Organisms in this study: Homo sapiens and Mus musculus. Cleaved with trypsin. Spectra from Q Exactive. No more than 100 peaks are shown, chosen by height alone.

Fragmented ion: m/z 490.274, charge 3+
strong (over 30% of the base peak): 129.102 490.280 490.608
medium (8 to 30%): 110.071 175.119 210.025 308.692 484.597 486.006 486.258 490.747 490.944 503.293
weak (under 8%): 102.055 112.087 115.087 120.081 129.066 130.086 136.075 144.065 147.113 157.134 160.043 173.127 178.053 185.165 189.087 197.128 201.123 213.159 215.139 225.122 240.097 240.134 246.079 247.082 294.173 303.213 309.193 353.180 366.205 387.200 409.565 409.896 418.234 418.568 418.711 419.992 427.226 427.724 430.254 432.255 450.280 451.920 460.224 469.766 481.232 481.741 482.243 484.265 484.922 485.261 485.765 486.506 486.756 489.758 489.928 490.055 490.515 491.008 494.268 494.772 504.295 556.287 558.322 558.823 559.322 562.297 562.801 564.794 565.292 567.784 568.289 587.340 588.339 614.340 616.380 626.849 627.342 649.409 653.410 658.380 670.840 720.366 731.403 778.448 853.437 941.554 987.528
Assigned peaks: 102.055 [immonium E], 112.087 [immonium R-NH3], 175.119 [y1], 197.128 [a2], 225.122 [b2], 303.213 [y2], 308.692 [y5++], 309.193 [y5++ iso1], 353.180 [b3], 366.205 [y6++], 418.711 [b7-NH3++], 427.226 [b7++], 427.724 [b7++ iso1], 430.254 [y7++], 432.255 [y3], 484.265 [precursor-H2O+++], 484.597 [precursor-NH3+++], 485.765 [y8-H2O++], 486.258 [internal-EKDL], 503.293 [y4], 504.295 [y4 iso1], 558.823 [y9++], 559.322 [y9++ iso1], 614.340 [y10-NH3++], 616.380 [y5], 731.403 [y6], 853.437 [b7]
Best candidate: (-17.03)-QLQKEKDLAEKR
Estimated probability: 0.99
Modified residues: cyclisation to pyroglutamate on the N-terminus
Calculated mass: 1467.8045 Da
Observed mass: 1467.800 Da
Stretches of unproven order: Q1-L2, K4-E5